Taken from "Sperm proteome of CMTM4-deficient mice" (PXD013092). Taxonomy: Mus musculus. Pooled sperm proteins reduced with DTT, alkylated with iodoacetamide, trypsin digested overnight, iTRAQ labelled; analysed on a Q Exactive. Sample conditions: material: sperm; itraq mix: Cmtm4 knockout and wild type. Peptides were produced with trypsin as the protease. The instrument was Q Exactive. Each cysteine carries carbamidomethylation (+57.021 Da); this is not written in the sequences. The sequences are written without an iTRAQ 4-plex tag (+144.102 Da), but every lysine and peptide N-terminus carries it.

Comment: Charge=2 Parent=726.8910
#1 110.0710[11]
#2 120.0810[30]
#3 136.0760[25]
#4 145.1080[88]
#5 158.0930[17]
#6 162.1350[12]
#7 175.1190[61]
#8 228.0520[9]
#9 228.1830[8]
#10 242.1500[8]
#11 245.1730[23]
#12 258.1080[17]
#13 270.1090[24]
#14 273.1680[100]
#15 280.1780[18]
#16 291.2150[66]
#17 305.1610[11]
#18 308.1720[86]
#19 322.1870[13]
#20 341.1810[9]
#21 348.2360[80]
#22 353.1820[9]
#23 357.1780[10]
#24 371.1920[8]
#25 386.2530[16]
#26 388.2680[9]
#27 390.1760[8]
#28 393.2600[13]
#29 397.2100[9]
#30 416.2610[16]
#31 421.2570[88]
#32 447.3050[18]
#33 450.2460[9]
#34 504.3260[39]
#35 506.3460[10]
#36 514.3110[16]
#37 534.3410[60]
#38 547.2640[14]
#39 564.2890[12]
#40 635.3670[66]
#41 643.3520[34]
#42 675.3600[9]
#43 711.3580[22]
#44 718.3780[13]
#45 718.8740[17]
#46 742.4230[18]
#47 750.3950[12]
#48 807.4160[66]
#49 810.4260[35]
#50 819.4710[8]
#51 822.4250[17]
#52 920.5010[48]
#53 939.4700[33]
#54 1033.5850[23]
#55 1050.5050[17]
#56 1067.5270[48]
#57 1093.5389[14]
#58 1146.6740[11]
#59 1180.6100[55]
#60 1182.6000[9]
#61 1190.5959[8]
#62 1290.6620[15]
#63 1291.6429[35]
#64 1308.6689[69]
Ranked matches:
1) QIQEVFNQFR | almost certain, 99%
Modifications: only the fixed ones | Molecular formula: C63[13C]3H101N18[15N]O18 | Monoisotopic mass: 1451.7643 Da | Bond coverage: 9 of 9 | Protein match: Kinesin-like protein KIF9 (Kif9, Q9WV04) | Neutral mass: 1451.767 Da
Ions assigned: 120.0810 immonium F | 145.1080 cleaved tag | 158.0930 y1-NH3 | 175.1190 y1 | 245.1730 a1 | 273.1680 b1 | 305.1610 y2-NH3 | 322.1870 y2 | 353.1820 int. IQE-H2O | 357.1780 int. QEV | 371.1920 int. IQE | 386.2530 b2 | 390.1760 int. FNQ | 450.2460 y3 | 514.3110 b3 | 547.2640 y4-NH3 | 564.2890 y4 | 643.3520 b4 | 711.3580 y5 | 718.3780 p-NH3²⁺ | 718.8740 p-NH3²⁺+i | 742.4230 b5 | 810.4260 y6 | 939.4700 y7 | 1050.5050 y8-NH3 | 1067.5270 y8 | 1180.6100 y9